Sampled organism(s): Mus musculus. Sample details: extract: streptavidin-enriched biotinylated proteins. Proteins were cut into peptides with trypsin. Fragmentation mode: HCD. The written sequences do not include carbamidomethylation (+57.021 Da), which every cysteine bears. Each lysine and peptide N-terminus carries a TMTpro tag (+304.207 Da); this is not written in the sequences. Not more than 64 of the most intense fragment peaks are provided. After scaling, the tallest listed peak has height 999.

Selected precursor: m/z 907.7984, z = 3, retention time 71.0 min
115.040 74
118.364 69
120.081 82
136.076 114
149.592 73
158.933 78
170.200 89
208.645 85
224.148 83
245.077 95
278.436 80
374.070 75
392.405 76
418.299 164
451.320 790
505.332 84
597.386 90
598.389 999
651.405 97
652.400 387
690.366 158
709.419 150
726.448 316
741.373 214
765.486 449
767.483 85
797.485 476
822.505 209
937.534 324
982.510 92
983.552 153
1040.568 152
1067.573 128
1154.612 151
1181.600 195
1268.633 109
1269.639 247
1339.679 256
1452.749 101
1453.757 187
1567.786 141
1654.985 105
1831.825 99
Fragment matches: 451.320 [y1]; 598.389 [y2]; 726.448 [y3]; 797.485 [y4]; 983.552 [y6]; 1040.568 [y7]; 1154.612 [y8]; 1269.639 [y9]; 1453.757 [y11]; 418.299 [b1]; 505.332 [b2]; 652.400 [b3]; 765.486 [b4]; 822.505 [b5]; 937.534 [b6]; 1181.600 [b8]; 1268.633 [b9]; 1339.679 [b10]; 1452.749 [b11]; 1567.786 [b12]; 709.419 [y3-NH3]; 245.077 [int(DE)]; 120.081 [imm(F)]
Suggested sequence: ISFLGDEDSALDNGGEAQFK (very strong, 99%)
Chemical formula: C107[13C]14H187N25[15N]4O41
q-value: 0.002
Protein: Myotubularin-related protein 12 (Mtmr12, Q80TA6)
Measured neutral mass: 2720.373 Da